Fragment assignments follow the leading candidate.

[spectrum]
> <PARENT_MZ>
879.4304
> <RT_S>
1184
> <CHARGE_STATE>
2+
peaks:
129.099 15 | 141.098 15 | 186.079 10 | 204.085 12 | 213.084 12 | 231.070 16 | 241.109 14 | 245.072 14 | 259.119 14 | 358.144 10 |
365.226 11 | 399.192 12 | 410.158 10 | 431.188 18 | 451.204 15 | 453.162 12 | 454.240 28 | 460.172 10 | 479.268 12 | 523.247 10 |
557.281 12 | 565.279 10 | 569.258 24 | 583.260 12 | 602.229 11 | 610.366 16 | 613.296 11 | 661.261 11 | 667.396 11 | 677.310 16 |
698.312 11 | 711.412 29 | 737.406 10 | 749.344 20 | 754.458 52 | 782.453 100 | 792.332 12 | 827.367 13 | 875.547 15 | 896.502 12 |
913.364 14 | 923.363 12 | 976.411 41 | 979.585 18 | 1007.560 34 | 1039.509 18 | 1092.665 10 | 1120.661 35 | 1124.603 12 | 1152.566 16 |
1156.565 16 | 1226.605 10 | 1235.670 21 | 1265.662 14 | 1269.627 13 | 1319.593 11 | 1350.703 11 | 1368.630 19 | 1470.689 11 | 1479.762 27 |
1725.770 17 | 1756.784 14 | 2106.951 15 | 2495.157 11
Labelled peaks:
| m/z | ion |
|---|---|
| 976.41 | y8 |
| 610.37 | b6 |
| 711.41 | b7 |
| 782.45 | b8 |
| 1007.56 | b10 |
| 1120.66 | b11 |
| 1235.67 | b12 |
| 1350.70 | b13 |
| 1479.76 | b14 |
| 754.46 | a8 |
| 1092.67 | a11 |
| 569.26 | int(PQLDD) |
First choice: RAPLTATAPQLDDEEM
Posterior probability: 0.99
Runners-up: none found
Modified residues: none
Molecular formula: C73H120N20O28S
Precursor error: +9.1 ppm
Backbone bonds with an ion: 8 of 15
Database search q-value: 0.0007
Protein: Marginal zone B- and B1-cell-specific protein (MZB1, Q8WU39)
Measured neutral mass: 1756.846 Da

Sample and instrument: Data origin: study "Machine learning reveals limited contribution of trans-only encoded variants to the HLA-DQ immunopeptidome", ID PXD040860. Taxonomy: Homo sapiens. Sample details: run type: fraction series; strain: IHW09031; material: HLA-homozygous B lymphoblastoid cells; medium: RPMI with 15% fetal bovine serum and sodium pyruvate; extract: HLA-DQ-bound peptides (SPVL3 antibody affinity eluate); fraction: RP-HPLC fraction 20. Was there a digestion step? No, the peptides were measured without protease treatment. Measured on TripleTOF 5600.